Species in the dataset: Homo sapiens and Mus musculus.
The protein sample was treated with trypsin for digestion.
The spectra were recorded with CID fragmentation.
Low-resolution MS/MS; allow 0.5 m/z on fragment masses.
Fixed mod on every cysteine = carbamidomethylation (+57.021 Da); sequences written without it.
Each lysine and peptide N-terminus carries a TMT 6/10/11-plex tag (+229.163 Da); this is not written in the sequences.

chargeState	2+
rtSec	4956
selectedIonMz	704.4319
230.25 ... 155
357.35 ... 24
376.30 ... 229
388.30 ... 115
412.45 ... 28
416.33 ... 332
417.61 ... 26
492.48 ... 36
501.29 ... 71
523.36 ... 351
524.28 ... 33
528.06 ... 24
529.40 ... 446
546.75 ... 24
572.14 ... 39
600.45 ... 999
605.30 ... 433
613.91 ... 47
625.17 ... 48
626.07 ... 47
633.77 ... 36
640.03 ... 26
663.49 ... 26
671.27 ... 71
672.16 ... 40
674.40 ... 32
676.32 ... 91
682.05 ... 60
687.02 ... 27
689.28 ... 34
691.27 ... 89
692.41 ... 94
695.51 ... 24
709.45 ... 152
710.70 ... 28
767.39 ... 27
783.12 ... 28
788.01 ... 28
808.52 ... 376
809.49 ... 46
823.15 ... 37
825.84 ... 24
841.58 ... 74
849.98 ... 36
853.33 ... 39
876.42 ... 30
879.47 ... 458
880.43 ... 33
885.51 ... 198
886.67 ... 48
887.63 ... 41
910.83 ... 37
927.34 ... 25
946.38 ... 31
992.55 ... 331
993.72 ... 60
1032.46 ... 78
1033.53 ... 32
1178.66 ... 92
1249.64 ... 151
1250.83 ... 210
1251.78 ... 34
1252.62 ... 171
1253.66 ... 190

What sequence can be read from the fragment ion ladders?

Precursor m/z = 704.4319, charge = 2+, neutral mass = 1406.849 Da.

y series, C-terminal end first, starting from the mass of water plus a proton (19.018):
y1 376.30: +357.28 = K(+229.16)
y2 523.36: +147.06 = F
y3 709.45: +186.09 = W
y4 808.52: +99.07 = V
y5 879.47: +70.95 = A
y6 992.55: +113.08 = L/I
Subtract the last y ion from the whole peptide (MH+): 415.31 = W with the terminal +229.16

The b series is read from the N-terminus and starts from a proton (1.007):
b1 416.33: +415.32 = W with the terminal +229.16
b2 529.40: +113.07 = L/I
b3 600.45: +71.05 = A
b5 885.51: +285.06 = a gap that fits E + R, or V + W (order open)
The last b ion falls 504.34 short of MH+ minus water, which corresponds to a gap that fits F + K(+229.16), or K(+229.16) + M(+15.99) (order open)

matched_peptide = WLAVWFK; calculated_mass = 1406.848 Da. These steps cannot tell L from I.

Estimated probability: 0.99
Fragment ions: 376.30 = y1, 388.30 = a1, 416.33 = b1, 501.29 = a2, 523.36 = y2, 524.28 = y2 isotope, 529.40 = b2, 600.45 = b3, 692.41 = y3-NH3, 695.51 = p-H2O++, 709.45 = y3, 808.52 = y4, 809.49 = y4 isotope, 879.47 = y5, 880.43 = y5 isotope, 885.51 = b5, 886.67 = b5 isotope, 992.55 = y6, 993.72 = y6 isotope